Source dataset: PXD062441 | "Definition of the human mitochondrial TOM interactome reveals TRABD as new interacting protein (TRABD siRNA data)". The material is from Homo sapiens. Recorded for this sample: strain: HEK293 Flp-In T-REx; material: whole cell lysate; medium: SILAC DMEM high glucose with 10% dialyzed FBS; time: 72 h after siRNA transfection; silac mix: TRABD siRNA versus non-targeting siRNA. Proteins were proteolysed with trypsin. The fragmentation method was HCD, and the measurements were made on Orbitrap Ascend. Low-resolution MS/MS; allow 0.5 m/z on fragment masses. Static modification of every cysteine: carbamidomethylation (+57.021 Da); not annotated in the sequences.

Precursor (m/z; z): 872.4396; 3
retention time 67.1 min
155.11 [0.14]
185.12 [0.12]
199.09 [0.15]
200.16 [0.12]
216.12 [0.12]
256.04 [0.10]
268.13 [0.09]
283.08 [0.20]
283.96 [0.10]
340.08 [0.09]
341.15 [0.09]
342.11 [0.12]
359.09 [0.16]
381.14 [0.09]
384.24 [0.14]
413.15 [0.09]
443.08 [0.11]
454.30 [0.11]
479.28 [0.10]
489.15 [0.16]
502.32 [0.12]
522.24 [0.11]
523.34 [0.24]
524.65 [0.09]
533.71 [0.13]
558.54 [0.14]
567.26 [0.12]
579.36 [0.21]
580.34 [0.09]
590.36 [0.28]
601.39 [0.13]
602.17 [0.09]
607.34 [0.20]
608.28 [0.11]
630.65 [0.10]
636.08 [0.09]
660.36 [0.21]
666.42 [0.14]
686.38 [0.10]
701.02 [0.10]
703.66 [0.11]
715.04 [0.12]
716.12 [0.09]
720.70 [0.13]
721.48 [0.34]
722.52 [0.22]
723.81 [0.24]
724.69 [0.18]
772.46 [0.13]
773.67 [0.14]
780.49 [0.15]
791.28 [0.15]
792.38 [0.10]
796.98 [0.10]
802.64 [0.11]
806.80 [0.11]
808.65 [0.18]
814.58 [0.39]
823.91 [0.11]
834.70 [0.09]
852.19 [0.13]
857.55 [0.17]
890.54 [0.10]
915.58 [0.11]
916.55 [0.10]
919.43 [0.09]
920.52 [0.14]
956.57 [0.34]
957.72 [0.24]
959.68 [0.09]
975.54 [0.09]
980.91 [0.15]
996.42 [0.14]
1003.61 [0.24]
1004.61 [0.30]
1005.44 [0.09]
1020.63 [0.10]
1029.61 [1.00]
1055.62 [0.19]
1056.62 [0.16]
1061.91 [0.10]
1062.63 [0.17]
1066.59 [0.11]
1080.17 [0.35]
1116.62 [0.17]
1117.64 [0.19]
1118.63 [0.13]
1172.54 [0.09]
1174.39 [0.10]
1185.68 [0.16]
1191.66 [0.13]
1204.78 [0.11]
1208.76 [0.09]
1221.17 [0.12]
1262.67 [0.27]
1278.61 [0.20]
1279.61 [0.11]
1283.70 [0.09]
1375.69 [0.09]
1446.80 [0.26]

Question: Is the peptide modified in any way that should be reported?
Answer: Yes, report a heavy SILAC label on R26.

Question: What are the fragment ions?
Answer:
y1+ +R[Label:13C(6)15N(4)]: 185.12
y5+: 523.34
y6+ +H: 660.36
y9+ +AAL: 915.58
y10+ +F: 1062.63
y11+ +E: 1191.66
y12+ +A: 1262.67
y13+ +L: 1375.69
y14+ +A: 1446.80
y14++: 723.81
y16++ +AQ: 823.91
y17++ +G: 852.19
y19++ +EE: 980.91
y20++ +P: 1029.61
y21++ +T: 1080.17
y23++ +GQ: 1172.54
y24++ +P: 1221.17
y24+++ or y16-H2O++: 814.58

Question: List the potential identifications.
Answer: SSPGQTPEEGAQALAEFAALHGPALR[Label:13C(6)15N(4)]
Confidence: 99%

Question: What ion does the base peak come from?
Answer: m/z 1029.61, ion y20++, the last 20 residues (PEEGAQALAEFAALHGPALR), charge 2+.

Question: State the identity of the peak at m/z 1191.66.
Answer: The peak at m/z 1191.66 is the ion y11+, which here means the last 11 residues (EFAALHGPALR), charge 1+.